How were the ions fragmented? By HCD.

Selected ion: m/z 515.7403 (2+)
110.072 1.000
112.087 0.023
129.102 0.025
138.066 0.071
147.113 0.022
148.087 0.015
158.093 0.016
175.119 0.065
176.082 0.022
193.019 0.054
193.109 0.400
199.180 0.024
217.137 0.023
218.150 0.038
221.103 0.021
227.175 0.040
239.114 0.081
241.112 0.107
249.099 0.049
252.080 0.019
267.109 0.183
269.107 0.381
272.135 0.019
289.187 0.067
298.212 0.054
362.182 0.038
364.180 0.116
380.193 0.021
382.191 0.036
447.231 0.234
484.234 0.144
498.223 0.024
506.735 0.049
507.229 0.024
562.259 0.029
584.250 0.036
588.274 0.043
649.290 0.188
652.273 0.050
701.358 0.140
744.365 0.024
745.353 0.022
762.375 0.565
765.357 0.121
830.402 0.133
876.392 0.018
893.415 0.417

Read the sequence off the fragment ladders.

The precursor m/z of 515.7403 at charge 2+ translates to a neutral mass of 1029.466 Da.

y series (read from the C-terminus; start 19.018, water plus a proton):
y1 175.119: +156.101 = R
y(n) 447.231: +272.112 = a stretch that the mass alone does not identify
y(n) 562.259: +115.028 = D
y(n) 649.290: +87.031 = S
y(n) 762.375: +113.085 = L/I
y(n) 893.415: +131.040 = M
From the last y ion to the intact peptide (MH+): 137.06 = H

b series (read from the N-terminus; start 1.007, a proton):
b2 269.107: +268.100 = a gap that may be H + M (this step gives no order)
b3 382.191: +113.084 = L/I
b5 584.250: +202.059 = a gap that may be A + M, or D + S (this step gives no order)

So far the sequence reads HMLSD<272.112>R, with masses in place of the unread parts. Mass does not tell L from I, so L stands for either.

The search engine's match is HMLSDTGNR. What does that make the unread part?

272.112: TGN, 272.112 by calculation
Its calculated mass is 1029.466 Da, and the precursor gives 1029.466.

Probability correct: 99%
Annotated peaks: 175.119 -> y1; 447.231 -> y4; 562.259 -> y5; 649.290 -> y6; 762.375 -> y7; 893.415 -> y8; 269.107 -> b2; 382.191 -> b3; 584.250 -> b5; 158.093 -> y1-NH3; 272.135 -> y2-NH3; 744.365 -> y7-H2O; 745.353 -> y7-NH3; 876.392 -> y8-NH3; 364.180 -> b3-H2O; 241.112 -> a2; 506.735 -> precursor-H2O²⁺; 507.229 -> precursor-NH3²⁺; 110.072 -> H immonium; 112.087 -> R-NH3 immonium